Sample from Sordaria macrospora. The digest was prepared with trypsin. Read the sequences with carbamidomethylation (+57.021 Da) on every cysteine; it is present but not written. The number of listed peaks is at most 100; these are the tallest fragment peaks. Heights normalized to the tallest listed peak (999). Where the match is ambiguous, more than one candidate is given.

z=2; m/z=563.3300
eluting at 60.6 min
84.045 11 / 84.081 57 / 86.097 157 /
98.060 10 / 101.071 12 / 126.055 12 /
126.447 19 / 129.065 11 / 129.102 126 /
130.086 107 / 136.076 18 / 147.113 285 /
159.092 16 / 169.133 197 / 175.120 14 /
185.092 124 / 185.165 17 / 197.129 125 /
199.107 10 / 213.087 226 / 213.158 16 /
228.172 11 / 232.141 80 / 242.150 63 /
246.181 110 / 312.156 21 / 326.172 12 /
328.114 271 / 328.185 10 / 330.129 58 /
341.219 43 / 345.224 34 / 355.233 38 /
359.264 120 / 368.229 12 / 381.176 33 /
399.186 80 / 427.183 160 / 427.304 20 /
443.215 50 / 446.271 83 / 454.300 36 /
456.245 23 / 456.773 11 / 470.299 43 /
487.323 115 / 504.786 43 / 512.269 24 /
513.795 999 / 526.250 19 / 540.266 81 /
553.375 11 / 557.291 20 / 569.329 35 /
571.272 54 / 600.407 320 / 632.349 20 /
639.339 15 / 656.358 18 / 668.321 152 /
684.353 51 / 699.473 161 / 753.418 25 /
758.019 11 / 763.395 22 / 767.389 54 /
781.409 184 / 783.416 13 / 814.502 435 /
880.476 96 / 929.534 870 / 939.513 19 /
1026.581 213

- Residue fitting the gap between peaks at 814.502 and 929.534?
  Observed difference: 115.032. Matching residue: aspartate (D). Residue mass: 115.027.

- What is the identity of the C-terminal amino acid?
  K, that is, lysine.

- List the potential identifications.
  1. VPDDVLQLVK: 99%

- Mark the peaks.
  513.795 [y9^2+], 929.534 [y8], 814.502 [y7], 600.407 [y5], 147.113 [y1], 328.114 [internal PDD], 213.087 [internal PD], 1026.581 [y9], 169.133 [a2], 699.473 [y6], 427.183 [b4], 86.097 [L/I immonium], 668.321 [internal PDDVLQ], 129.102 [y1-H2O], 197.129 [b2], 185.092 [internal PD-CO], 359.264 [y3], 487.323 [y4], 246.181 [y2], 130.086 [y1-NH3], 880.476 [b8], 540.266 [internal PDDVL], 399.186 [a4], 242.150 [internal LQ], 330.129 [internal DDV], 84.081 [K-NH3 immonium], 767.389 [b7], 443.215 [internal DDVL], 470.299 [y4-NH3], 504.786 [y9-H2O^2+], 341.219 [internal VLQ], 355.233 [internal LQL], 454.300 [internal VLQL], 456.245 [internal DVLQ], 312.156 [b3], 526.250 [b5], 185.165 [internal VL-CO], 213.158 [internal VL], 639.339 [b6], 101.071 [Q immonium], 228.172 [y2-H2O], 84.045 [Q-NH3 immonium], 328.185 [internal DVL]